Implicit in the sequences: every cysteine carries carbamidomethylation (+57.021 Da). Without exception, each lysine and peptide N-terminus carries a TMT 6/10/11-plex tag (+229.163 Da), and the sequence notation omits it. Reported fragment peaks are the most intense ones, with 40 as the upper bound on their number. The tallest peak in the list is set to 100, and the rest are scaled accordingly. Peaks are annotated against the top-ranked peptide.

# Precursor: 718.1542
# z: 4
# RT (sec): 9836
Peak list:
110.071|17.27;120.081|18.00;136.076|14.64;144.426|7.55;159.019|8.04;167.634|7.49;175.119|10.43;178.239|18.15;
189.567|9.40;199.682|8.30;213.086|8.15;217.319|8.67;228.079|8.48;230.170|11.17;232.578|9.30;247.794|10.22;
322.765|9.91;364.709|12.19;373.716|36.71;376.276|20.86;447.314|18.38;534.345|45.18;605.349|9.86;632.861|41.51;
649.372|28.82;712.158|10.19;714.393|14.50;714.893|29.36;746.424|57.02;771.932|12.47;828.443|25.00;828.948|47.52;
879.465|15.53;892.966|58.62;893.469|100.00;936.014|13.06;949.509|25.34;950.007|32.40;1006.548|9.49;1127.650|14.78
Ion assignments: 376.28 y1 +K | 447.31 y2 +A | 534.35 y3 +S | 649.37 y4 +D | 746.42 y5 +P | 373.72 y5++ | 1127.65 b9 | 632.86 b10++ +H | 714.39 b11++ +Y | 828.44 b13++ +ID | 892.97 b14++ +E | 949.51 b15++ +L | 364.71 y5-H2O++ | 213.09 internal PD | 110.07 imm. H | 136.08 imm. Y | 230.17 cleaved tag | 828.95 b13++ isotope | 893.47 b14++ isotope | 950.01 b15++ isotope
Sequence: DILATN(deam)GVIHYIDELLIPDSAK
Reliability: good
PTMs: deamidation on N6 | Formula: C125[13C]8H215N27[15N]2O40 | Error: -0.5 ppm | Explained intensity: 73% | Backbone bonds with an ion: 11 of 21 | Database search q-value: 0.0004 | Protein: Transforming growth factor-beta-induced protein ig-h3 (TGFBI, A0ABI7XWC1) | Protein positions: 356-377 | Observed mass: 2868.588 Da | Residues whose order the peaks leave open: D1-I9, I12-D13

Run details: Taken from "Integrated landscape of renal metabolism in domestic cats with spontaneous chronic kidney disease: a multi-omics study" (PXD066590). The sample was prepared from Felis catus. Recorded for this sample: material: kidney medulla. The protein sample was treated with trypsin for digestion. Spectrometer: Orbitrap Fusion Lumos.